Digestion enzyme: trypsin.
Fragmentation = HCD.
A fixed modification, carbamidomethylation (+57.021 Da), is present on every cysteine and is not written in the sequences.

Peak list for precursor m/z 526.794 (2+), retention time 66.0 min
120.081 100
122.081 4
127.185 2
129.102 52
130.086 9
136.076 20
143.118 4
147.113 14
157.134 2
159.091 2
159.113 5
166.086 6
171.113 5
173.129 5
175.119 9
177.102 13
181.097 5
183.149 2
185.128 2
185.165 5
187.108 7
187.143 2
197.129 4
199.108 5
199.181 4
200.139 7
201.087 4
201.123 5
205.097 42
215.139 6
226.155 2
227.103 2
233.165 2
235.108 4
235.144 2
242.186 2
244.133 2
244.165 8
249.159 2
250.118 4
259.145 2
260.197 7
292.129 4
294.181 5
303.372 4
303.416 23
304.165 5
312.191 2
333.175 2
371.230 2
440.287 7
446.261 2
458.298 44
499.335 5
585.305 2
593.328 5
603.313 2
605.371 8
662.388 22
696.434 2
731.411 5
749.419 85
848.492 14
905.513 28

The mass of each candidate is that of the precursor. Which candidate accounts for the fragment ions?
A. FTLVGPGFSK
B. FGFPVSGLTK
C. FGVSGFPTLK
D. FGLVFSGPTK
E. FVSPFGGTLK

C, sequence FGVSGFPTLK. b and y ions that find a matching peak: 2 for A, 4 for B, 10 for C, 4 for D and 3 for E.

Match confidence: confident
Annotation: 120.081 (F immonium), 129.102 (y1-H2O), 130.086 (y1-NH3), 147.113 (y1), 159.113 (internal VS-CO), 171.113 (internal PT-CO), 177.102 (a2), 181.097 (internal PT-H2O), 187.108 (internal VS), 187.143 (internal TL-CO), 197.129 (internal TL-H2O), 199.108 (internal PT), 205.097 (b2), 215.139 (internal TL), 242.186 (y2-H2O), 260.197 (y2), 292.129 (internal SGF), 294.181 (y5-H2O 2+), 304.165 (b3), 312.191 (internal PTL), 440.287 (y4-H2O), 458.298 (y4), 605.371 (y5), 662.388 (y6), 731.411 (y7-H2O), 749.419 (y7), 848.492 (y8), 905.513 (y9)